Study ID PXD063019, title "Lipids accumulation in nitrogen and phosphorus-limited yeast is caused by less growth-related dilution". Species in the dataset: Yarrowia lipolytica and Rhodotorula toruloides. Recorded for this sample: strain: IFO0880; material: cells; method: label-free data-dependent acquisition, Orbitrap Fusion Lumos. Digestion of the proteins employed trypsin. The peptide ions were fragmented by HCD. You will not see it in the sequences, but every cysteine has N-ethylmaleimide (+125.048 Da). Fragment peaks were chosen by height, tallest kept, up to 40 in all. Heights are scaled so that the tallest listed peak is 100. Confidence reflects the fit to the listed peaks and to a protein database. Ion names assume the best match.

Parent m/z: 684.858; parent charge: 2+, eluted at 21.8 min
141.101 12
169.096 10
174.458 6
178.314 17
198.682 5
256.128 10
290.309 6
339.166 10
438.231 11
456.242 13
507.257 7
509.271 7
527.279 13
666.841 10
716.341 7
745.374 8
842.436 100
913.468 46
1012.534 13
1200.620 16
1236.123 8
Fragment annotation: {"842.436": "y8", "913.468": "y9", "1200.620": "y12", "456.242": "b5", "527.279": "b6", "1012.534": "y10", "141.101": "a2", "438.231": "b5-H2O", "256.128": "b3", "169.096": "b2", "339.166": "b4-H2O", "745.374": "y7", "509.271": "b6-H2O"}
Leading candidate: PASTVAPPAQNTSK (confidence 0.90)
Formula: C58H97N17O21
Calculated mass: 1367.7045 Da
Intensity explained: 81%
Neutral mass: 1367.701 Da